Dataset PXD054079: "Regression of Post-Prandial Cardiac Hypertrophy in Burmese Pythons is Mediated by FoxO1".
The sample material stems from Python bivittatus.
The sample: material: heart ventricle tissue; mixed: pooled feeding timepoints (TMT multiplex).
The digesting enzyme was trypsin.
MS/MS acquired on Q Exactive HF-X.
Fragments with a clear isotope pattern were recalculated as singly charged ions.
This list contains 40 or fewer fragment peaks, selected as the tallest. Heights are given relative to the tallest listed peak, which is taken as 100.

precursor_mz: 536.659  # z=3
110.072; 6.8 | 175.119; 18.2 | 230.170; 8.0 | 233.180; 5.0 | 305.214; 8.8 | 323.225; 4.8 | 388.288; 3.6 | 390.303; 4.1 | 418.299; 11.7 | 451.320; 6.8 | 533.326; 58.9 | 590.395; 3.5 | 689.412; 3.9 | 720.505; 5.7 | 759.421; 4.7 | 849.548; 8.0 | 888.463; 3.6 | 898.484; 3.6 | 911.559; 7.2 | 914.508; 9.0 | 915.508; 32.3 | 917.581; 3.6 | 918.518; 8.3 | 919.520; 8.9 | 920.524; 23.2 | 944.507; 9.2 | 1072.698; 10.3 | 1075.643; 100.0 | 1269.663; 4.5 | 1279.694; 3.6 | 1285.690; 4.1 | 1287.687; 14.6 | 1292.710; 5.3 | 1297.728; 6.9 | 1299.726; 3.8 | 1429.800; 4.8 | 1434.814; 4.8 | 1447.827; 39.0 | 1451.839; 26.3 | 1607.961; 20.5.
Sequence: (tmtpro)-LDPEELK(tmtpro)R
Est. probability: 0.99
Modified residues: a TMTpro tag on the N-terminus and a TMTpro tag on K7 | Intensity explained: 48% | Bonds covered: 5 of 7 | Taxon: Python bivittatus | Measured neutral mass: 1606.955 Da
Peaks accounted for:
175.12	y1
305.21	whole tag
390.30	a1
418.30	b1
533.33	b2
590.40	y2-NH3
720.51	y3
759.42	b4
849.55	y4
888.46	b5
1075.64	y6
1607.96	prec